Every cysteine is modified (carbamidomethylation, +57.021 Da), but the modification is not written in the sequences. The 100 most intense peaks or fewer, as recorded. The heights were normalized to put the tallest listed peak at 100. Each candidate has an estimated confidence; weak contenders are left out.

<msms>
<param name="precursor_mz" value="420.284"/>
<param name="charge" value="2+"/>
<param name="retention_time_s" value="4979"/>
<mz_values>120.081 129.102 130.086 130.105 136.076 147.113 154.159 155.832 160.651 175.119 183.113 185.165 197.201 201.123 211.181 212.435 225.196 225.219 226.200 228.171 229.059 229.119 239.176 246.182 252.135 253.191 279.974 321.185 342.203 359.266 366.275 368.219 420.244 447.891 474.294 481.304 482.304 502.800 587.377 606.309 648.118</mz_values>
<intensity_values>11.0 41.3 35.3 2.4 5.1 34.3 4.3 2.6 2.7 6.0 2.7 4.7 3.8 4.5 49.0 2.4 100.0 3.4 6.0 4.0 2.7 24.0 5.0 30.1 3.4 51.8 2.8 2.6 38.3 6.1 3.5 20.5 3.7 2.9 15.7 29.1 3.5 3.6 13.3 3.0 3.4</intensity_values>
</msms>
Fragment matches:
| m/z | ion |
|---|---|
| 147.113 | y1 |
| 246.182 | y2 |
| 359.266 | y3 |
| 474.294 | y4 |
| 587.377 | y5 |
| 253.191 | b2 |
| 366.275 | b3 |
| 481.304 | b4 |
| 129.102 | y1-H2O |
| 130.086 | y1-NH3 |
| 228.171 | y2-H2O |
| 225.196 | a2 |
| 201.123 | ID-CO internal |
| 229.119 | ID internal |
| 342.203 | LID internal |
| 130.105 | y1-H2O M+1 |
| 226.200 | a2 M+1 |
| 482.304 | b4 M+1 |
Possible sequences:
1. (+26.02)-ILIDIVK (0.90)
PTMs: an acetaldehyde adduct on the N-terminus; Theoretical neutral mass: 838.5528 Da; Bond coverage: 5 of 6; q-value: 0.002; From protein: Immunity protein 26 (TDE_0809, Q73PJ0); Species: Treponema denticola; Measured neutral mass: 838.553 Da

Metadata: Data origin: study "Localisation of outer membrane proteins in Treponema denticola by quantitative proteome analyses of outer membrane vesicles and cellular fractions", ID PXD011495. Sample origin: Treponema denticola ATCC 35405. Recorded for this sample: strain: ATCC 35405. Digestion of the proteins employed trypsin. Acquisition: HCD on Q Exactive.